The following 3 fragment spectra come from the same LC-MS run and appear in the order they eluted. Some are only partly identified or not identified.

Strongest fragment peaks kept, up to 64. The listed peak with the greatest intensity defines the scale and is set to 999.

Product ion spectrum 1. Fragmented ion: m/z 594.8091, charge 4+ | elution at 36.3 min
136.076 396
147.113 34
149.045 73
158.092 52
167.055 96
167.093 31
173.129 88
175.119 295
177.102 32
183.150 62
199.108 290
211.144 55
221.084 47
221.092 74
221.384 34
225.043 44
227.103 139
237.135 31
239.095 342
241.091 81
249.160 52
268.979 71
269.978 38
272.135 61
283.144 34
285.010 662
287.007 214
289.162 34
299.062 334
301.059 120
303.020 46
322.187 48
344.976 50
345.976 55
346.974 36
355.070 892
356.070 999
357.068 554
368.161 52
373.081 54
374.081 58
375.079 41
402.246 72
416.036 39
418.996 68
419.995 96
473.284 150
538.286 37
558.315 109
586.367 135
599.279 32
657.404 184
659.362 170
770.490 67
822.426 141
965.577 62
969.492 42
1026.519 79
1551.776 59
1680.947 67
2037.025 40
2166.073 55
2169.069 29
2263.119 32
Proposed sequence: LPESERLPC[Carbamidomethyl]SENH[Carbamidomethyl]LALALNR
Confidence: possible
Alternative assignments: LPESERLPC[Carbamidomethyl]SE[Carbamidomethyl]NHLALALNR - unlikely
Positional isomers that this scan does not fully resolve.
Neutral mass: 2375.207 Da
Fragment annotation (best match): y1 at 175.119 | y6 at 657.404 | y4 at 473.284 | y5 at 586.367 | y3 at 402.246 | y7 at 770.490 | a2 at 183.150 | y2-NH3 at 272.135 | y13 at 1551.776 | y18 at 2166.073 | b2 at 211.144 | y1-NH3 at 158.092 | y17 at 2037.025 | y2 at 289.162 | y19 at 2263.119

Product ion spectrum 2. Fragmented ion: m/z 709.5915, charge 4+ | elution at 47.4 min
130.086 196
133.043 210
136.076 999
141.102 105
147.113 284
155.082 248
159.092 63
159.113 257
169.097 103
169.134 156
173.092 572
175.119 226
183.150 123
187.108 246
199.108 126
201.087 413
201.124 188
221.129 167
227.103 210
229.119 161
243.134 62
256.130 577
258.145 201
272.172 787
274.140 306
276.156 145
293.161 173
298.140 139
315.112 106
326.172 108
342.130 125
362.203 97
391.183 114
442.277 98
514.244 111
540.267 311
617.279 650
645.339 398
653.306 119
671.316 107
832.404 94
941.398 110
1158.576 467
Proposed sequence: APELEPSGC[Carbamidomethyl]YSVSSVLPGC[Carbamidomethyl]AKPWSQK selected as M+1
Confidence: probable
Chemical formula: C124H192N32O40S2; Explained intensity: 51%; Cleavages seen: 8 of 25; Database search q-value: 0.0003; Neutral mass: 2834.337 Da (M+1 peak)
Fragment annotation: imm(Y) at 136.076 | internal SVS-H2O at 256.130 | y3-NH3^2+ at 173.092 | y10 at 1158.576 | y5 at 645.339 | b5 at 540.267 | internal SVS at 274.140 | y1 at 147.113 | imm(C(cam)) at 133.043 | y2-NH3 at 258.145 | y1-NH3 at 130.086 | b3 at 298.140 | internal PGC[Carbamidomethyl]AK at 514.244 | b9 at 941.398 | internal PGC[Carbamidomethyl] at 315.112 | a2 at 141.102 | b2 at 169.097 | y3 at 362.203 | imm(W) at 159.092

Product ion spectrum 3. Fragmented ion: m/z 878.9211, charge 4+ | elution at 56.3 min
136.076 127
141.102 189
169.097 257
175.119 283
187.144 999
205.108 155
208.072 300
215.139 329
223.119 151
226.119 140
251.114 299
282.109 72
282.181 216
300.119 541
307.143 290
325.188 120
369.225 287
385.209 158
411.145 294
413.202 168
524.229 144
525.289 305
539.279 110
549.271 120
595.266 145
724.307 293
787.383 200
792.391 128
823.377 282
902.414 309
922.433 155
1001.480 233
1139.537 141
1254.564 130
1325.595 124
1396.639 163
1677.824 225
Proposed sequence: [Delta:H(2)C(2)]-SHC[Carbamidomethyl]IAEVKEDDLPSDLPALAADFAEDKEIC[Carbamidomethyl]K
Confidence: possible
Neutral mass: 3511.655 Da
Fragment annotation: internal PSD at 300.119 | b2 at 251.114 | b3 at 411.145 | b6 at 724.307 | y2 at 307.143 | b7 at 823.377 | y15 at 1677.824 | internal LPA at 282.181 | internal DLPS at 413.202 | y12 at 1396.639 | a2 at 223.119 | b5 at 595.266 | b4 at 524.229 | y9 at 1139.537 | y10 at 1254.564 | y6 at 792.391 | y11 at 1325.595 | y4 at 549.271 | internal PALAAD at 539.279 | internal PSD-H2O at 282.109

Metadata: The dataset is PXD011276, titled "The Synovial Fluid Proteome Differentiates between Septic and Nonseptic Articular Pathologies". Organism(s): Equus caballus. Conditions of this sample: material: synovial fluid; health: osteoarthritis; extract: ProteoMiner low-abundance protein enrichment, on-bead tryptic digest. Protease: trypsin. Spectrometer: Q Exactive.